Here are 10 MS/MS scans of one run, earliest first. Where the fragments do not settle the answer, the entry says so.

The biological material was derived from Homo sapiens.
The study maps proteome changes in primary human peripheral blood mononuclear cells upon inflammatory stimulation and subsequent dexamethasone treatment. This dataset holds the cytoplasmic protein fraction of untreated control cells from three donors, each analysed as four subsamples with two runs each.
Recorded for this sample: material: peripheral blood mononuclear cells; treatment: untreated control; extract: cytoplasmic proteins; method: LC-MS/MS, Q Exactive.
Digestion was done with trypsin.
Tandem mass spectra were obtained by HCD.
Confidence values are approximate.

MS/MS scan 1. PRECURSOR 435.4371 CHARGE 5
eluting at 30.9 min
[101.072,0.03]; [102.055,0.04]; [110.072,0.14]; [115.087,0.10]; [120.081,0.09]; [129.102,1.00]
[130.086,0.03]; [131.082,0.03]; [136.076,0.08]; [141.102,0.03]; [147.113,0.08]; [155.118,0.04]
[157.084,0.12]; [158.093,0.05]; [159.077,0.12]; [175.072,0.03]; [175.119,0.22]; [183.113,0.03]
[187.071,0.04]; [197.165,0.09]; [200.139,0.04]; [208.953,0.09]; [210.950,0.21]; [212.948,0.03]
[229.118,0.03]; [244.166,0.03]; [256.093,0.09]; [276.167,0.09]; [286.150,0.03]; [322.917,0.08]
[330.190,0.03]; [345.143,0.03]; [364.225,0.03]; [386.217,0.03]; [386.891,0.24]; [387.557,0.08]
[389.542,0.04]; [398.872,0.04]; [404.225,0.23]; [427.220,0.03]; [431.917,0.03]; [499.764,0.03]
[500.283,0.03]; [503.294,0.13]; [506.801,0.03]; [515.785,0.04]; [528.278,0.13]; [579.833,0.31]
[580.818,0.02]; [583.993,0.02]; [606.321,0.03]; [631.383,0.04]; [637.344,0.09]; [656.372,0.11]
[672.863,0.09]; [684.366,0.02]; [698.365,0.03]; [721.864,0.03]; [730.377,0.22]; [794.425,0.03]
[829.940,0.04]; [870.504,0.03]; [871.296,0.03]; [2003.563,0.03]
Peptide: KLDSAAKDADERIEKVQTR
P(correct): 99%
Mods: none
Monoisotopic mass: 2172.1499 Da
Precursor error: -0.3 ppm
Fragment assignments:
y(9)²⁺ 579.833
y(9)³⁺ 386.891
y(3) 404.225
y(12)²⁺ 730.377
y(1) 175.119
y(4) 503.294
ERIE internal 528.278
y(11)²⁺ 672.863
y(2) 276.167
y(10)²⁺ 637.344
y(1)-NH3 158.093
immonium E 102.055
y(5) 631.383
y(14)²⁺ 829.940
y(3)-H2O 386.217
y(13)²⁺ 794.425
immonium Q 101.072
y(12)-NH3²⁺ 721.864
y(16)³⁺ 606.321
y(8)-NH3²⁺ 506.801
b(4)-NH3 427.220
DSAA internal 345.143
b(13)-H2O²⁺ 698.365

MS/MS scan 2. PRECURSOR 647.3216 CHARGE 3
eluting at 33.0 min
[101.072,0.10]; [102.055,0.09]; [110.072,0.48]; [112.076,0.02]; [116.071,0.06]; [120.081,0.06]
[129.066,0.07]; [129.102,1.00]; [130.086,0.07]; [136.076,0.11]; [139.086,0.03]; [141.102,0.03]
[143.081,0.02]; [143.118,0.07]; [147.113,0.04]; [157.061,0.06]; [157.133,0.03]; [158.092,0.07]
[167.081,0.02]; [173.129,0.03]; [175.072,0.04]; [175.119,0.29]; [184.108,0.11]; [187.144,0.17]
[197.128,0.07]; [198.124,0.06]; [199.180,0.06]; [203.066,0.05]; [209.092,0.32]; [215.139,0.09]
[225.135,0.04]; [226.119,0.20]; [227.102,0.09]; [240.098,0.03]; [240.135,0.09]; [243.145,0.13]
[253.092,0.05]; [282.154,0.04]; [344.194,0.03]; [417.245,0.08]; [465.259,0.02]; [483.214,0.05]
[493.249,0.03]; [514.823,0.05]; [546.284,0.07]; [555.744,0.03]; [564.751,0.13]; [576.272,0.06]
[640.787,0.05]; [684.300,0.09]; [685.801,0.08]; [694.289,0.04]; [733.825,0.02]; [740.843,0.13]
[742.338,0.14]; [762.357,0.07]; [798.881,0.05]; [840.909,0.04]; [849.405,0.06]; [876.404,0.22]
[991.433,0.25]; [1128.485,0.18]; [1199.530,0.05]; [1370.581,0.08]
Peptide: NKTILGNAHDNSEELER
P(correct): 99%
Mods: none
Monoisotopic mass: 1938.9395 Da
Precursor error: +1.8 ppm
Fragment assignments:
immonium H 110.072
y(1) 175.119
y(8) 991.433
y(7) 876.404
b(2)-NH3 226.119
y(9) 1128.485
TI-CO internal 187.144
y(13)²⁺ 742.338
y(9)²⁺ 564.751
b(2) 243.145
TI internal 215.139
immonium E 102.055
y(12) 1370.581
y(12)²⁺ 685.801
y(3) 417.245
y(6) 762.357
y(1)-NH3 158.092
y(4) 546.284
TI-H2O internal 197.128
y(15)²⁺ 849.405
y(10) 1199.530
y(14)²⁺ 798.881
HD internal 253.092
b(2)-H2O 225.135
y(15)-NH3²⁺ 840.909
y(9)-H2O²⁺ 555.744
b(3) 344.194
y(13)-NH3²⁺ 733.825

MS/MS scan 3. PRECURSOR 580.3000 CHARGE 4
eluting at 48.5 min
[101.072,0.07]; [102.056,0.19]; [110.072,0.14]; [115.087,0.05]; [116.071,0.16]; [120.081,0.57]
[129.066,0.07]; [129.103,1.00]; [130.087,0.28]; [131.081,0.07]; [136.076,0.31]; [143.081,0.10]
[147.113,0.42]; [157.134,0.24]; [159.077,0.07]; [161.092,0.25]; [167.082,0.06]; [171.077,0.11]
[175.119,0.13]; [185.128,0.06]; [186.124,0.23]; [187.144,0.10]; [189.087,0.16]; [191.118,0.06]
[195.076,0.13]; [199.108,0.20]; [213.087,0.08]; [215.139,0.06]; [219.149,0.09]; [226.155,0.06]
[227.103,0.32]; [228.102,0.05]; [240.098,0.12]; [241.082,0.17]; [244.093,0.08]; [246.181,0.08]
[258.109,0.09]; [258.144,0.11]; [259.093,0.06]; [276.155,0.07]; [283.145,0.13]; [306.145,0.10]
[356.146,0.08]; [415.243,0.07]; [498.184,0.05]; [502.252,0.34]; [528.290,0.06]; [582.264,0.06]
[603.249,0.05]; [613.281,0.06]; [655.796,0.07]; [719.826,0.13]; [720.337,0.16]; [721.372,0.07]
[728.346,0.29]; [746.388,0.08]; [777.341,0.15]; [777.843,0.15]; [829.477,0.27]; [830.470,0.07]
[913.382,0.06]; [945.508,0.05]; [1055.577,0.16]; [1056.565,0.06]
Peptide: TSSAFVGKTPEASPEPKDQTLK
P(correct): 60%
Fragment assignments:
y(1)-H2O 129.103
immonium F 120.081
y(1) 147.113
y(1)-NH3 130.087
y(7) 829.477
a(2) 161.092
immonium E 102.056
y(9) 1055.577
b(2) 189.087
b(2)-H2O 171.077
SAF internal 306.145
b(3)-H2O 258.109
immonium Q 101.072
y(7)²⁺ 415.243
y(9)²⁺ 528.290

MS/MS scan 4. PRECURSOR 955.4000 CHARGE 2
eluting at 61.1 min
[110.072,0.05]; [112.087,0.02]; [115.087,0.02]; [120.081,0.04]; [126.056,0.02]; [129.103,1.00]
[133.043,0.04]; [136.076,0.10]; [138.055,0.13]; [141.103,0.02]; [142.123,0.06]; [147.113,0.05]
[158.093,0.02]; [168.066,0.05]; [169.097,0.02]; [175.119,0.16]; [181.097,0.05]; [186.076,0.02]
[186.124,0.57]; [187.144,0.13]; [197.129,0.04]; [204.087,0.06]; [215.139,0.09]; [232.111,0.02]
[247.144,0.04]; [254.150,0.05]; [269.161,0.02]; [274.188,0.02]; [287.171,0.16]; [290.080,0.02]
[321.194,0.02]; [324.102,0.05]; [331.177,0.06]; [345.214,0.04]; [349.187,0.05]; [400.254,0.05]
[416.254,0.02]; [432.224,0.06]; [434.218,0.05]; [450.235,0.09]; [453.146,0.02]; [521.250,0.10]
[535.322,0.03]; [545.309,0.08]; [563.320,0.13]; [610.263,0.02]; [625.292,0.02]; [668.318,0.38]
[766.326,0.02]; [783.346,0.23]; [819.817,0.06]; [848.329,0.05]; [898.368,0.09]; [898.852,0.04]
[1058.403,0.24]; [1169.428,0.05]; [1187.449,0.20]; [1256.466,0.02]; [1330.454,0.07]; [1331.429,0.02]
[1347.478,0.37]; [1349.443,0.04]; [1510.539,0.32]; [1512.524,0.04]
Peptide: ITGKYC[Carbamidomethyl]EC[Carbamidomethyl]DDFSC[Carbamidomethyl]VR
P(correct): 99%
Mods: carbamidomethylation on C6, carbamidomethylation on C8 and carbamidomethylation on C13
Monoisotopic mass: 1908.7805 Da
Precursor error: +2.6 ppm
Fragment assignments:
GK internal 186.124
y(5) 668.318
y(10) 1347.478
y(11) 1510.539
y(8) 1058.403
y(6) 783.346
y(9) 1187.449
y(1) 175.119
TGK internal 287.171
a(2) 187.144
b(5) 563.320
immonium Y 136.076
y(4) 521.250
b(2) 215.139
TGKY internal 450.235
y(7) 898.368
b(5)-H2O 545.309
y(10)-NH3 1330.454
y(12)²⁺ 819.817
b(3)-H2O 254.150
y(13)²⁺ 848.329
y(9)-H2O 1169.428
YC[Carbamidomethyl] internal 324.102
y(3) 434.218
GKY internal 349.187
b(4) 400.254
y(14)²⁺ 898.852
immonium C(cam) 133.043
immonium F 120.081
b(2)-H2O 197.129
a(5) 535.322
y(6)-NH3 766.326
TGK-H2O internal 269.161
y(2) 274.188
immonium R-NH3 112.087
YC[Carbamidomethyl]E internal 453.146
y(1)-NH3 158.093
C[Carbamidomethyl]E internal 290.080

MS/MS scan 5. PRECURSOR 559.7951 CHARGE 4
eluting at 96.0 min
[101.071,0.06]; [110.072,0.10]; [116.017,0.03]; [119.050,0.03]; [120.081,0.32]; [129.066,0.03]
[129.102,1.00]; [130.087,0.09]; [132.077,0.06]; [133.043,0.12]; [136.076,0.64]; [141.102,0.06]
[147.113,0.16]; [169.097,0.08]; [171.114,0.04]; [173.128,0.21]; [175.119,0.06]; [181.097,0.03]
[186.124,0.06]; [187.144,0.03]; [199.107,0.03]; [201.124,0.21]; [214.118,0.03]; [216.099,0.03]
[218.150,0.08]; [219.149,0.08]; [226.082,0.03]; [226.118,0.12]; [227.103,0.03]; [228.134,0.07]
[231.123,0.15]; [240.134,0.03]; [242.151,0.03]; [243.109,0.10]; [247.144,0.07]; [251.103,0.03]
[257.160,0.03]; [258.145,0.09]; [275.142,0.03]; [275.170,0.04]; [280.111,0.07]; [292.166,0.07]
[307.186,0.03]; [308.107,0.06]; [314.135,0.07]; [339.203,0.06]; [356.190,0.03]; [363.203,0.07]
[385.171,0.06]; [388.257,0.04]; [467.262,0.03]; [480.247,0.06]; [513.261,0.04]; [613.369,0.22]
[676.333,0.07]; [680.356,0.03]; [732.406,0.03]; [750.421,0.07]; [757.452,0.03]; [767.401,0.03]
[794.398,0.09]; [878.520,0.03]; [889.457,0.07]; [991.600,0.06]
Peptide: YKAPTDYC[Carbamidomethyl]FVLKHPQIQK
P(correct): 99%
Mods: carbamidomethylation on C8
Monoisotopic mass: 2235.1510 Da
Precursor error: +0.1 ppm
Fragment assignments:
y(1)-H2O 129.102
immonium Y 136.076
immonium F 120.081
y(5) 613.369
y(1) 147.113
immonium C(cam) 133.043
immonium H 110.072
y(2)-NH3 258.145
y(1)-NH3 130.087
PTD internal 314.135
b(2) 292.166
b(3) 363.203
b(6) 676.333
y(6) 750.421
y(8) 991.600
APTD internal 385.171
immonium Q 101.071
PQI internal 339.203
y(2) 275.170
y(3) 388.257
y(2)-H2O 257.160
y(7) 878.520
b(2)-NH3 275.142
y(5)²⁺ 307.186
PQIQ internal 467.262

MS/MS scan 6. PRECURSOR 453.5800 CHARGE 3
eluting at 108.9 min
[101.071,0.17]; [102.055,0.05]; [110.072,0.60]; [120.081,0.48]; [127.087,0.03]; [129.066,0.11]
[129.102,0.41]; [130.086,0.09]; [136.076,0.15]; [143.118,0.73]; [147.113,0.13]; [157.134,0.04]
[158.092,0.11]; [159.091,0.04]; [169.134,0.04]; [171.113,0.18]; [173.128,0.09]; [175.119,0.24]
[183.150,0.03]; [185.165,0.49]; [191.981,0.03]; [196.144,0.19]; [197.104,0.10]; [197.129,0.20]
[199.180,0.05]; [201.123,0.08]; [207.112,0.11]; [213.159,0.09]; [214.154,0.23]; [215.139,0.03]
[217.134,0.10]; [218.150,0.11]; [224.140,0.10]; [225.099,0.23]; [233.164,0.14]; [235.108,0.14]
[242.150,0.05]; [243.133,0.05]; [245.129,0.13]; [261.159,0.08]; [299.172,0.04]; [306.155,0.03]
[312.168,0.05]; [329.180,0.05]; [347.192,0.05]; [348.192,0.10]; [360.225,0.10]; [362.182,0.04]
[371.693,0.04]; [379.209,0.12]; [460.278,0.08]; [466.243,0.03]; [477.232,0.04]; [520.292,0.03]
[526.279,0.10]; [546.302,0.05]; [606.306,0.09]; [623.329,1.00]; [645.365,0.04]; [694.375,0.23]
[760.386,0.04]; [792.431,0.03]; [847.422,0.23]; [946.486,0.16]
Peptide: AVQIVSHPFFGR as its M+1 isotope
P(correct): 45%
Competing matches: AVQ[Deamidated]IVSHPFFGR [40%]
Fragment assignments (first sequence):
y(5) 623.329
a(2) 143.118
immonium H 110.072
IV-CO internal 185.165
immonium F 120.081
y(1) 175.119
SH internal 225.099
y(7) 847.422
QI-CO internal 214.154
b(2) 171.113
immonium Q 101.071
y(8) 946.486
PF internal 245.129
y(3) 379.209
y(1)-NH3 158.092
SH-CO internal 197.104
y(4) 526.279
PF-CO internal 217.134
y(5)-NH3 606.306
IV internal 213.159
y(5)²⁺ 312.168
QI internal 242.150
y(3)-NH3 362.182
y(6) 760.386
b(3) 299.172

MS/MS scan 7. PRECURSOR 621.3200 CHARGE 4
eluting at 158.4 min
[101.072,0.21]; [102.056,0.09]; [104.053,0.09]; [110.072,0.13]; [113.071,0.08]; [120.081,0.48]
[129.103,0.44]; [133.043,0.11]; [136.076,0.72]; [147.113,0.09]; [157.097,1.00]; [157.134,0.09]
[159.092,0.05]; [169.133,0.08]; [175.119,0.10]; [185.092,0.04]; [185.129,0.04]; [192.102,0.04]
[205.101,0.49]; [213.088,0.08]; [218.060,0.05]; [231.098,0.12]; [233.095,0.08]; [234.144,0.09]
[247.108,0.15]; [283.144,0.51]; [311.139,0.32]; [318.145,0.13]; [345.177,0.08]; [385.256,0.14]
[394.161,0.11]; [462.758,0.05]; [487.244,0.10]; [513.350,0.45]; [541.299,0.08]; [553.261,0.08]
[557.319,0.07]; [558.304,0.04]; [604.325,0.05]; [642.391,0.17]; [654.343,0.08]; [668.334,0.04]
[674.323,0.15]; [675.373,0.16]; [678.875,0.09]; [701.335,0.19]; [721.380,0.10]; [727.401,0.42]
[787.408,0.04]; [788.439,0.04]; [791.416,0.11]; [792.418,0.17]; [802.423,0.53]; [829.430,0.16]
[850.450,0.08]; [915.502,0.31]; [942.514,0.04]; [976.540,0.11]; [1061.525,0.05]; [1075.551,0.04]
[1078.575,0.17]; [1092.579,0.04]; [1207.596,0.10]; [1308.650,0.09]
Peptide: TMGC[Carbamidomethyl]IRVDKITEYLC[Carbamidomethyl]EPLRK
P(correct): 99%
Mods: carbamidomethylation on C4 and carbamidomethylation on C15
Monoisotopic mass: 2481.2542 Da
Precursor error: -1.3 ppm
Fragment assignments:
immonium Y 136.076
y(6) 802.423
a(2) 205.101
y(4) 513.350
y(1)-H2O 129.103
y(7) 915.502
b(6)-H2O 701.335
y(8) 1078.575
y(5) 642.391
immonium C(cam) 133.043
TEY internal 394.161
y(9) 1207.596
GC[Carbamidomethyl]IR internal 487.244
y(10) 1308.650
immonium E 102.056
y(1) 147.113
immonium M 104.053
b(2) 233.095
b(9) 1061.525

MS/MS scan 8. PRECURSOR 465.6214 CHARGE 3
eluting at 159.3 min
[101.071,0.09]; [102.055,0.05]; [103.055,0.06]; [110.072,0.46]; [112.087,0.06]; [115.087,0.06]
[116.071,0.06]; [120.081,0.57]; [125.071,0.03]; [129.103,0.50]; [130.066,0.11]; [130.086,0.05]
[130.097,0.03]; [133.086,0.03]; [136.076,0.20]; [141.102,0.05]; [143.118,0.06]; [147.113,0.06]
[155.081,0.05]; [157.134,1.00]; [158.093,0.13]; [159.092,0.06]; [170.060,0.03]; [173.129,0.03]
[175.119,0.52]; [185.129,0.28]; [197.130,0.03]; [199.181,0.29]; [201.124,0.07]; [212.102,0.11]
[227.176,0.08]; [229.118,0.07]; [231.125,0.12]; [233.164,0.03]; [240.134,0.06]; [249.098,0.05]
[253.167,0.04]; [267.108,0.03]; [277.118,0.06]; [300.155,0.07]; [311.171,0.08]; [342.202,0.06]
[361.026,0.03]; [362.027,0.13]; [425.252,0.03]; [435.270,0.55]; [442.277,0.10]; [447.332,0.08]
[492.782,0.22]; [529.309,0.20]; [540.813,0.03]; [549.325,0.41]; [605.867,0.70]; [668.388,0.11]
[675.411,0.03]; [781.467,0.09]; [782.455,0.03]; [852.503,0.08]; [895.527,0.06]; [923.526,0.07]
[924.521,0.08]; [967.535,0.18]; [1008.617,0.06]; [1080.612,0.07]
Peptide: ALLLDALRSPGLR
P(correct): 99%
Mods: none
Monoisotopic mass: 1393.8405 Da
Precursor error: +1.3 ppm
Fragment assignments:
a(2) 157.134
y(11)²⁺ 605.867
y(8)²⁺ 435.270
y(1) 175.119
y(10)²⁺ 549.325
LL-CO internal 199.181
b(2) 185.129
y(9)²⁺ 492.782
y(5) 529.309
y(9)-NH3 967.535
y(1)-NH3 158.093
y(6)-NH3 668.388
y(4) 442.277
y(7)-NH3 781.467
LL internal 227.176
y(8)-NH3 852.503
LDA internal 300.155
LD internal 229.118
y(10)-NH3 1080.612
LD-CO internal 201.124
immonium R-NH3 112.087
LLD internal 342.202
PG internal 155.081
y(4)-NH3 425.252
y(10)-NH3²⁺ 540.813

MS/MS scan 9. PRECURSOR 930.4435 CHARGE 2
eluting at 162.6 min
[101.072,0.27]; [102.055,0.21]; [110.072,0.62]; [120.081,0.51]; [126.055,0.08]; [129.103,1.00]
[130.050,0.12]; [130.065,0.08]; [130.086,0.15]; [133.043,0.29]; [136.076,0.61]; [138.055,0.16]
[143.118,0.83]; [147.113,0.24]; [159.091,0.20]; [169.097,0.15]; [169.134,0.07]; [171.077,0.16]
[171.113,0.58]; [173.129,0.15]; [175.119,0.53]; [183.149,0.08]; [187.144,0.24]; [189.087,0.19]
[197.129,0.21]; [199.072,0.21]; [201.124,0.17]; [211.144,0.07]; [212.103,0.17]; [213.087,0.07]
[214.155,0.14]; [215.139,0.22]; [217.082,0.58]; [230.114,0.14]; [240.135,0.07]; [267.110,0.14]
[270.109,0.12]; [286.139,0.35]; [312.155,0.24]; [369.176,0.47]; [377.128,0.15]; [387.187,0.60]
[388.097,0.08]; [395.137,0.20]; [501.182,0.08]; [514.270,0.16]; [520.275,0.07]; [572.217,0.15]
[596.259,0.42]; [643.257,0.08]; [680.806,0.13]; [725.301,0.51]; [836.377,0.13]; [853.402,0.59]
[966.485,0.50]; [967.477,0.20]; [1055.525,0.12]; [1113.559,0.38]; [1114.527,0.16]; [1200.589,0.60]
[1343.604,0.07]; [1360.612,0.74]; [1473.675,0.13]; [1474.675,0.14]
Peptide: AVDTIC[Carbamidomethyl]SFLKENC[Carbamidomethyl]FR
P(correct): 99%
Mods: carbamidomethylation on C6 and carbamidomethylation on C13
Monoisotopic mass: 1858.8706 Da
Precursor error: +1.0 ppm
Fragment assignments:
a(2) 143.118
y(10) 1360.612
b(4) 387.187
y(9) 1200.589
y(6) 853.402
b(2) 171.113
DT internal 217.082
y(1) 175.119
y(5) 725.301
immonium F 120.081
y(7) 966.485
b(4)-H2O 369.176
y(4) 596.259
y(8) 1113.559
b(3) 286.139
immonium C(cam) 133.043
TI-CO internal 187.144
TI internal 215.139
DT-H2O internal 199.072
TI-H2O internal 197.129
immonium E 102.055
C[Carbamidomethyl]SF internal 395.137
DT-CO internal 189.087
C[Carbamidomethyl]SF-H2O internal 377.128
y(11) 13C 1474.675
y(11) 1473.675
y(10)²⁺ 680.806
y(6)-NH3 836.377
y(10)-NH3 1343.604

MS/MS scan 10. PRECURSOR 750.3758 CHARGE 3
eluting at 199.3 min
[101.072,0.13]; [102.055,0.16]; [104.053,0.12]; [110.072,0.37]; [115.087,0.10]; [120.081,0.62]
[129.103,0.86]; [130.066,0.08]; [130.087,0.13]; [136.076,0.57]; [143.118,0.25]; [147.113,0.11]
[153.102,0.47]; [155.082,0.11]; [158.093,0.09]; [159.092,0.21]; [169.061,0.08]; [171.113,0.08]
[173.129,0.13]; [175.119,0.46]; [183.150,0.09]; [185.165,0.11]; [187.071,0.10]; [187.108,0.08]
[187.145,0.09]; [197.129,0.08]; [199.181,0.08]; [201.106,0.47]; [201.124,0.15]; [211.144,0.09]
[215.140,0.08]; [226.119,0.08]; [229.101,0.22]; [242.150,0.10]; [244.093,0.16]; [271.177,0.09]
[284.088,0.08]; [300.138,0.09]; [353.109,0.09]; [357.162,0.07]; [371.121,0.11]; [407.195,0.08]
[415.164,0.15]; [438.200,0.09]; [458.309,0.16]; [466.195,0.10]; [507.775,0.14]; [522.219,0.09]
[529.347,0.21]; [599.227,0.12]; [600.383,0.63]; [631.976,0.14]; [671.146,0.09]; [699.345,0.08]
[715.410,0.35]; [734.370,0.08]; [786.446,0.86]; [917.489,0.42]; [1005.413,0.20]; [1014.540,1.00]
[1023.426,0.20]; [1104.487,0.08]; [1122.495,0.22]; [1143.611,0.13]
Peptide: EGDSLDYKDVIPMADAAGIIR
P(correct): 99%
Mods: none
Monoisotopic mass: 2248.1045 Da
Precursor error: +0.5 ppm
Fragment assignments:
y(10) 1014.540
y(8) 786.446
y(6) 600.383
immonium Y 136.076
PM-CO internal 201.106
y(1) 175.119
y(9) 917.489
y(7) 715.410
GI-CO internal 143.118
b(10) 1122.495
PM internal 229.101
y(5) 529.347
b(9)-H2O 1005.413
b(9) 1023.426
a(1) 102.055
y(4) 458.309
PMAD internal 415.164
SL internal 201.124
y(10)²⁺ 507.775
SL-CO internal 173.129
immonium M 104.053
b(6)-H2O 599.227
b(4)-H2O 371.121
AGI internal 242.150
b(2) 187.071
DYKD internal 522.219
IP-CO internal 183.150
IP internal 211.144
PMA internal 300.138
y(1)-NH3 158.093
y(2)-NH3 271.177
b(10)-H2O 1104.487
b(3)-H2O 284.088
b(2)-H2O 169.061
GI internal 171.113
DYK internal 407.195